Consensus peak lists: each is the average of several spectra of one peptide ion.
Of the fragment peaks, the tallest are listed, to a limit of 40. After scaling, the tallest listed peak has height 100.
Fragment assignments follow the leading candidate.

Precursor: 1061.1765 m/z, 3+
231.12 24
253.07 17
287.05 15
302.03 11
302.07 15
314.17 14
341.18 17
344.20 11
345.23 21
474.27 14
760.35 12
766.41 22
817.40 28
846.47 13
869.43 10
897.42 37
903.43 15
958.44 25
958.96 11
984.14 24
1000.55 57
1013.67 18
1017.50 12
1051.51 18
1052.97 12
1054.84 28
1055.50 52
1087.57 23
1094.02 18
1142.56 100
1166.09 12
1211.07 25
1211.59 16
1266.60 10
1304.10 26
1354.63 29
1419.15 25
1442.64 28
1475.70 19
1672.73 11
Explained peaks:
* 231.12 = b2+
* 314.17 = internal-IEA
* 344.20 = b3+
* 345.23 = y3+
* 474.27 = y4+
* 760.35 = b7+
* 846.47 = y8+
* 869.43 = a8+
* 897.42 = b8+
* 958.96 = b16-H2O++
* 1000.55 = y10+
* 1017.50 = y27+++
* 1055.50 = parent-NH3+++
* 1087.57 = y11+
* 1211.59 = y21++
* 1354.63 = b24++
* 1419.15 = b25++
Plausible peptides:
1. MVLETGEHPGALK(+226.08)DMVC(+57.02)SPGGTTIEAVR, probability 0.90
PTMs: biotinylation on K13 and carbamidomethylation on C17
Calculated mass: 3180.5076 Da
Matched intensity: 43%
Protein match: Pyrroline-5-carboxylate reductase (proC, P0A9L8)
Protein's organism: Escherichia coli

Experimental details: Source species: Escherichia coli. Fragmentation = HCD.